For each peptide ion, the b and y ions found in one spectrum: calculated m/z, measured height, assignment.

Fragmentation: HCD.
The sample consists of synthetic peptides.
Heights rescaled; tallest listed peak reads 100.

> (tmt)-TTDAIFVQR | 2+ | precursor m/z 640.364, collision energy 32
175.1190 (80) y1
303.1775 (7) y2
331.2179 (19) b1
402.2459 (5) y3
432.2656 (6) b2
547.2925 (74) b3
549.3143 (13) y4
618.3297 (81) b4
662.3984 (9) y5
731.4137 (89) b5
733.4355 (100) y6
848.4625 (13) y7
878.4821 (77) b6
949.5101 (36) y8
977.5505 (39) b7
1105.6091 (30) b8

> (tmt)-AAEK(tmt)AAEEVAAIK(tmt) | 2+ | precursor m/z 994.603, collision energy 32
301.2073 (13) b1
372.2444 (8) b2
376.2757 (100) y1
489.3598 (36) y2
501.2870 (13) b3
560.3969 (32) y3
629.8558 (6) b8 2+
631.4340 (22) y4
679.3900 (11) b9 2+
714.9086 (20) b10 2+
730.5024 (16) y5
744.4635 (22) y10 2+
750.4271 (44) b11 2+
806.9692 (22) b12 2+
808.9848 (10) y11 2+
844.5034 (18) y12 2+
858.5449 (16) b4
859.5450 (19) y6
929.5820 (13) b5
988.5876 (11) y7
1000.6191 (9) b6
1059.6248 (12) y8
1129.6617 (9) b7
1130.6619 (13) y9
1258.7043 (10) b8
1357.7727 (9) b9
1428.8098 (9) b10
1487.9198 (3) y10
1499.8469 (9) b11
1612.9310 (8) b12

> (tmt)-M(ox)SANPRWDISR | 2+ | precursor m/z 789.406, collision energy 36
175.1190 (57) y1
262.1510 (9) y2
375.2350 (100) y3
377.2056 (7) b1
464.2376 (11) b2
465.2512 (6) y7 2+
490.2620 (4) y4
557.7913 (15) y9 2+
601.3073 (11) y10 2+
602.2925 (5) b8 2+
676.3413 (10) y5
929.4952 (8) y7
1043.5381 (6) y8
1114.5752 (6) y9
1203.5778 (15) b8

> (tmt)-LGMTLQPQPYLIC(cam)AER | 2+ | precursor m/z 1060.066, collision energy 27
175.1190 (25) y1
304.1616 (2) y2
343.2543 (26) b1
375.1987 (4) y3
400.2757 (8) b2
531.3162 (19) b3
535.2293 (11) y4
623.8161 (2) y10 2+
632.3639 (21) b4
648.3134 (5) y5
745.4479 (30) b5
761.3975 (3) y6
873.5065 (100) b6
1021.5135 (20) y8
1098.6179 (20) b8
1149.5721 (2) y9
1246.6249 (64) y10
1358.7340 (3) b10
1374.6835 (12) y11
1471.8180 (4) b11
1487.7675 (6) y12
1584.9021 (2) b12
1588.8152 (5) y13
1776.8772 (3) y15

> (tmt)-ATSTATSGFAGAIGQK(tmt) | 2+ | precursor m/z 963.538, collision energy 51
301.2073 (100) b1
376.2757 (32) y1
402.2550 (49) b2
489.2870 (46) b3
504.3343 (4) y2
561.3558 (17) y3
590.3347 (39) b4
661.3718 (31) b5
674.4398 (4) y4
762.4195 (13) b6
849.4515 (6) b7
906.4730 (13) b8
1053.5414 (5) b9

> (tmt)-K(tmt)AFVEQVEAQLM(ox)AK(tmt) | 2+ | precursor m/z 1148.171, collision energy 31
376.2757 (75) y1
447.3128 (75) y2
587.4281 (100) b1
594.3483 (25) y3
658.4652 (50) b2
707.4323 (25) y4
794.9586 (25) b10 2+
805.5336 (50) b3
904.6021 (50) b4
906.5280 (50) y6
1033.6447 (75) b5
1035.5706 (25) y7
1161.7032 (50) b6
1260.7716 (50) b7
1262.6976 (25) y9
1389.8142 (50) b8
1588.9099 (25) b10